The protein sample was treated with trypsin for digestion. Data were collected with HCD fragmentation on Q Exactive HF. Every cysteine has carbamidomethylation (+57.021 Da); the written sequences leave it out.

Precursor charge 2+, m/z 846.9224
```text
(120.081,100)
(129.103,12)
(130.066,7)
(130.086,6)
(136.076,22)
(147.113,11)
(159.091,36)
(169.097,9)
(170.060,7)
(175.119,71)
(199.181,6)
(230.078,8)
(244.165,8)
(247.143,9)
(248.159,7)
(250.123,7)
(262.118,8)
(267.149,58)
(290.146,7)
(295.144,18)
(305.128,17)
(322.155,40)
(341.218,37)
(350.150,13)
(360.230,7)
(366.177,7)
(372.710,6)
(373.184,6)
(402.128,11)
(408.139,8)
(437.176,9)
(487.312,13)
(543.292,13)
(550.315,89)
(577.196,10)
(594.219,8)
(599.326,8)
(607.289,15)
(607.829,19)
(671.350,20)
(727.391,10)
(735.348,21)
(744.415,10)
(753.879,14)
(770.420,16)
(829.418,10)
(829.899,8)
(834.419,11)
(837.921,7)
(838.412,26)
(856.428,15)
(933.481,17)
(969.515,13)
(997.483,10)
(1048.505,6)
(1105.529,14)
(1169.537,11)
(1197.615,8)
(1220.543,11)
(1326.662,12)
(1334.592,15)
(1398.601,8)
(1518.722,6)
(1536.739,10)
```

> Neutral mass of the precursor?
It is 1691.830 Da, since (m/z − 1.00728) × 2 gives that value.

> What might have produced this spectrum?
WYEDLLEQEGVRR [0.99]

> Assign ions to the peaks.
imm Y 136.076, imm W 159.091, y1 175.119, a2 322.155, b2 350.150, y6(2+) 372.710, int YED 408.139, y4 487.312, y9(2+) 550.315, b4 594.219, y5-17 599.326, y10(2+) 607.829, y6-17 727.391, y6 744.415, y12(2+) 753.879, precursor-18(2+) 837.921, precursor-17(2+) 838.412, y7-17 856.428, y8-17 969.515, y10-17 1197.615, y11-17 1326.662, b12 1518.722
Probable co-eluting peptide: FFNDGDYVQAVM(+15.99)DR, 2+, precursor 846.87. Ions: y2 290.146, b2 295.144, y5 607.289, y6 735.348, y7 834.419, y8 997.483, y12 1398.601